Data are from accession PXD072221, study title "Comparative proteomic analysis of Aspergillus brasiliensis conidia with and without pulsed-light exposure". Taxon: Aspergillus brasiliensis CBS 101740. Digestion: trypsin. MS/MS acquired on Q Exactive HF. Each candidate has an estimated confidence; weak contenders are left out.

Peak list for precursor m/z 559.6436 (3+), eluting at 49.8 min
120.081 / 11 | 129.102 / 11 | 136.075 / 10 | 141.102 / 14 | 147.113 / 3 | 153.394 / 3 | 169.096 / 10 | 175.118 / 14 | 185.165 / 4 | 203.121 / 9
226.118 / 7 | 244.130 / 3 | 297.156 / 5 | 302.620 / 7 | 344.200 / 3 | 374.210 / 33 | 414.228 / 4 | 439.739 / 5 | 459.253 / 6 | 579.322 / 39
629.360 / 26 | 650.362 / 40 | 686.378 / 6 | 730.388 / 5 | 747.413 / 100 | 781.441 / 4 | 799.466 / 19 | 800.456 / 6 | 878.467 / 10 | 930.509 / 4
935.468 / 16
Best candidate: SKGSVVAIGMPAGAYLR
Certainty: near certain, 98%
Modifications: none | Molecular formula: C74H125N21O21S | Backbone bonds with an ion: 8 of 16 | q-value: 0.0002 | Source protein: alcohol dehydrogenase (ASPBRDRAFT_58052, A0A1L9UAX2) | Position in protein: 264-280 | Taxon: Aspergillus brasiliensis | Observed mass: 1675.909 Da | Residues whose order the peaks leave open: S1-V5, V6-A7, G13-L16
Marked peaks: 175.118: y1, 579.322: y5, 650.362: y6, 747.413: y7, 374.210: y7++, 878.467: y8, 935.468: y9, 459.253: b5, 629.360: b7, 799.466: b9, 930.509: b10, 730.388: y7-NH3, 141.102: PA-CO internal, 169.096: PA internal, 226.118: PAG internal, 244.130: GSV internal, 297.156: PAGA internal, 136.075: Imm-Y